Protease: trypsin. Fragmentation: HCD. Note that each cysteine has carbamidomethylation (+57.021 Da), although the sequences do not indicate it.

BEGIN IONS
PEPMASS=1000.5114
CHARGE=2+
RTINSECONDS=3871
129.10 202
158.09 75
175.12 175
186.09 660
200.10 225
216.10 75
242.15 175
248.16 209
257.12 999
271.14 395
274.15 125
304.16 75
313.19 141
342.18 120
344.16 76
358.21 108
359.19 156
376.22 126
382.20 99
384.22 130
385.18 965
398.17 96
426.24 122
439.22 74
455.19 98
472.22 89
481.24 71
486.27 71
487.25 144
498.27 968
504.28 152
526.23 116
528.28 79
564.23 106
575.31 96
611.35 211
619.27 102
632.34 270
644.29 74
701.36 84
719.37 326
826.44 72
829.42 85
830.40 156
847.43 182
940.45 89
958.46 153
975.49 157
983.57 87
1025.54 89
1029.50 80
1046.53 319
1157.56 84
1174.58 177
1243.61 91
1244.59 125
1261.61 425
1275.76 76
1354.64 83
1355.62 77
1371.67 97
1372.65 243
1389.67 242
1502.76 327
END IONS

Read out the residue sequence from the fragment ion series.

A precursor at m/z 1000.5114 with charge 2+ means a neutral mass of 1999.008 Da.

y ions, from the C-terminus, starting at water plus a proton (19.018):
y2 248.16: +229.14 = possibly K + T (order not shown)
y3 376.22: +128.06 = Q
y4 504.28: +128.06 = Q
y5 575.31: +71.03 = A
y6 632.34: +57.03 = G
y7 719.37: +87.03 = S
y8 847.43: +128.06 = Q
y9 975.49: +128.06 = Q
y10 1046.53: +71.04 = A
y11 1174.58: +128.05 = Q
y12 1261.61: +87.03 = S
y13 1389.67: +128.06 = Q
y14 1502.76: +113.09 = L/I
Last y ion to whole peptide (MH+): 497.26 = unidentified residues

The b-ion series, read from the N-terminus, with a start of 1.007 (one proton):
b2 186.09: +185.08 = possibly A + N, or G + Q (order not shown)
b3 257.12: +71.03 = A
b4 385.18: +128.06 = Q
b5 498.27: +113.09 = L/I
b6 611.35: +113.08 = L/I
b8 826.44: +215.09 = possibly N + T, or Q + S (order not shown)
b10 1025.54: +199.10 = possibly A + Q (order not shown)

From these steps alone: <gap 185.08>AQLLQSQAQQSGAQQ<gap 229.14>. Any L could be I.

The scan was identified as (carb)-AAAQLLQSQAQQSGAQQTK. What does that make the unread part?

185.08 Da is (carb)-AA, whose residues add up to 185.080.
229.14 Da is TK, whose residues add up to 229.143.
Calculated mass 1999.008 Da; observed 1999.008 Da.

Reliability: 99%
Assignments: 257.12 -> b3 | 498.27 -> b5 | 385.18 -> b4 | 186.09 -> b2 | 1261.61 -> y12 | 271.14 -> internal AAQ | 1502.76 -> y14 | 719.37 -> y7 | 1046.53 -> y10 | 632.34 -> y6 | 1372.65 -> y13-NH3 | 1389.67 -> y13 | 200.10 -> internal AQ | 611.35 -> b6 | 248.16 -> y2 | 129.10 -> y1-H2O | 847.43 -> y8 | 1174.58 -> y11 | 242.15 -> internal QL | 975.49 -> y9 | 830.40 -> y8-NH3 | 359.19 -> y3-NH3 | 958.46 -> y9-NH3 | 504.28 -> y4 | 487.25 -> y4-NH3 | 313.19 -> internal AQL | 384.22 -> internal AAQL | 376.22 -> y3 | 1244.59 -> y12-NH3 | 358.21 -> y3-H2O | 1371.67 -> y13-H2O | 575.31 -> y5 | 1243.61 -> y12-H2O | 1025.54 -> b10 | 829.42 -> y8-H2O | 701.36 -> y7-H2O | 1157.56 -> y11-NH3 | 1029.50 -> y10-NH3 | 344.16 -> internal QSQ | 216.10 -> internal QS | 158.09 -> a2 | 826.44 -> b8 | 486.27 -> y4-H2O | 481.24 -> b5-NH3